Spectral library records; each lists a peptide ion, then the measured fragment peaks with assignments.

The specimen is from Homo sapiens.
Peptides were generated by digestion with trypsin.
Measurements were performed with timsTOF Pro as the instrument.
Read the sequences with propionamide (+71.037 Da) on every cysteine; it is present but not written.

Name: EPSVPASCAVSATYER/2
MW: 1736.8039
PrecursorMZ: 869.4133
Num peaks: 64
243.192 2
260.202 2
296.126 5 b3-H2O
314.145 2
349.190 14
350.136 3
367.198 6
377.179 2
395.192 11 b4-H2O
403.223 1
413.202 5 b4
467.224 2 y3
476.247 2
501.217 2 int PASCA
535.285 3
563.245 3
563.276 2 b6-H2O
568.271 4 y4
579.272 2 y10^2+
582.297 3
600.282 3 int PASCAV
634.258 2
644.824 2
650.321 2 b7-H2O
653.332 3
663.340 3
692.351 2
694.341 2
726.345 12 y6
751.864 2
752.360 3
762.359 2
789.308 2
790.364 2
790.398 4
795.458 2
803.871 2
804.896 3 y15^2+
811.866 2
813.380 2
824.350 2 b8-H2O
825.406 4 y7
871.405 13
871.928 3
880.349 3
893.443 2
896.450 4 y8
961.527 4
1046.486 5
1047.475 9
1070.494 9 y9
1088.449 4
1108.585 2
1157.515 6 y10
1157.544 2
1159.527 3
1174.595 2
1228.565 2 y11
1325.615 83 y12
1326.669 2
1424.689 6 y13
1719.792 7
1735.754 4
1736.808 100
ID confidence: very high

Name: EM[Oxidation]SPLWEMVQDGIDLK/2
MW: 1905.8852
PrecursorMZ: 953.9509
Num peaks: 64
284.156 4
346.106 5 b3-H2O
364.117 11 b3
365.150 4
375.225 10 y3
411.218 4
425.153 4
510.253 6 b5-CH4SO
556.240 8 b5-H2O
574.256 10 b5
575.284 4
581.201 4
588.312 6
619.241 4
623.374 6
626.399 5
661.360 4
677.363 4
683.420 10
734.341 5
737.403 5
741.341 9
742.321 21 b6-H2O
746.357 4
760.339 12 b6
768.398 4
770.374 15
777.381 4
788.414 15 y7
795.440 10
807.347 4
807.398 8 y14-NH3^2+
836.384 5
861.436 7
872.370 4
887.477 7 y8
890.376 7
898.413 4
925.493 4
945.443 4 parent-NH3^2+
945.958 18
956.535 6
977.441 4
1003.540 4
1018.523 25 y9
1020.417 6 b8
1073.601 6
1077.497 8
1092.041 4
1117.561 4
1139.555 6
1147.557 17 y10
1148.557 28
1318.682 5
1333.633 19 y11
1334.735 5
1534.814 5
1543.779 19 y13
1630.824 23 y14
1699.884 10
1812.959 4
1891.964 12
1907.936 100
1909.906 16
ID confidence: very high

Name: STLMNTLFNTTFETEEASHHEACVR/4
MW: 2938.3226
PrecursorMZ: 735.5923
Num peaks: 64
284.160 23 b3-H2O
302.169 9 b3
311.171 6 int NTL-H2O
329.180 5 int NTL
347.140 5 int MNT
433.211 5 b4
448.233 6 y3
460.228 10
476.253 5 int NTLF
519.270 19 y4
547.260 7 b5
555.301 4
612.270 10
631.269 7 b6-NH3
648.307 35 b6
660.334 7
673.279 5
691.340 5
720.320 32 y12^2+
722.319 6
725.369 7
743.376 14 b7-H2O
757.357 4
761.392 7 b7
785.365 41 y6
824.371 7
849.876 7
891.439 6 b8-NH3
922.431 14 y7
922.440 8
1009.464 24 y8
1023.496 5
1081.533 7
1105.527 7 b10-H2O
1123.528 6
1209.546 30 y10
1320.575 10 y11-H2O
1338.579 21 y11
1421.624 7 y12-H2O
1550.664 26 y13-H2O
1568.678 83 y13
1715.742 100 y14
1798.792 12 y15-H2O
1816.791 66 y15
1881.829 5
1899.826 14 y16-H2O
1917.835 37 y16
1996.843 5
2013.866 30 y17-H2O
2031.882 59 y17
2142.928 16
2159.920 13
2161.934 68 y18-NH3
2178.951 82 y18
2188.922 5
2229.995 5
2273.993 12 b20-H2O
2292.035 26 b20
2376.051 8 y20-NH3
2393.068 9 y20
2506.113 7
2603.142 7
2620.150 16 y22-H2O
2734.258 5
ID confidence: very high

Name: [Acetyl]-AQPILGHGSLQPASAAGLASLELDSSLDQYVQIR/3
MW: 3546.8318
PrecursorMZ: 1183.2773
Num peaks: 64
366.184 15
416.264 82 y3
424.259 13
435.175 12
471.252 14
483.098 12
515.329 68 y4
526.265 11
540.320 13
558.279 12
569.305 15
571.309 11
572.821 12
580.275 16
588.391 15
615.333 15
643.349 14
671.370 13
678.390 36 y5
683.356 17
700.861 15
703.364 11
710.326 14
760.335 28
771.419 17 b16^2+
806.443 56 y6
856.957 30
862.449 20
892.988 12
903.389 13
903.472 23 b9
921.473 44 y7
1016.550 12 b10
1017.572 12
1034.558 48 y8
1035.420 12
1048.078 19
1056.558 20 b22^2+
1085.447 13
1093.074 13
1121.602 13 y9
1122.592 29
1144.612 64 b11
1146.614 100
1146.659 20
1148.631 12
1156.081 13
1185.582 12
1203.121 19
1208.606 26 y10
1214.627 13
1267.151 32
1288.175 17
1296.657 12
1323.648 39 y11
1399.737 20 b14
1400.690 15
1432.739 15
1437.747 34
1470.771 61 b15
1472.742 14
1473.792 11
1565.761 17 y13
1598.831 95 b17
ID confidence: very high

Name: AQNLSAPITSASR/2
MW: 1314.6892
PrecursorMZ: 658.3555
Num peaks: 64
286.150 2 a3
297.157 2
314.146 18 b3
315.143 2
315.171 2
366.205 3 y7^2+
368.196 5
381.230 2
384.192 2
391.163 3
399.235 8 a4
408.189 4
410.206 2 b4-NH3
427.229 8 b4
434.201 2
453.208 2
462.199 2
469.235 2
479.227 5
481.253 2
496.248 2 b5-H2O
497.237 2 b5-NH3
504.249 3
514.267 3 b5
521.273 11 y5
525.233 2
528.281 2
540.277 2
541.280 2
550.264 3
567.289 9 b6-H2O
568.274 3 b6-NH3
585.302 5 b6
613.825 2 y12-H2O^2+
631.830 2
634.345 4 y6
638.290 2
671.408 2
714.378 2 y7-NH3
731.404 100 y7
784.432 3 y8-H2O
785.361 3
802.440 45 y8
857.448 4
858.454 5
871.467 2 y9-H2O
872.458 3
889.472 91 y9
890.406 3
890.434 2
899.446 3
974.493 2
984.544 2 y10-H2O
1002.557 21 y10
1013.437 4
1073.579 2
1116.598 36 y11
1220.596 2
1227.636 3 y12-NH3
1256.630 2
1297.560 3
1298.677 4
1315.607 3
1316.688 14
ID confidence: very high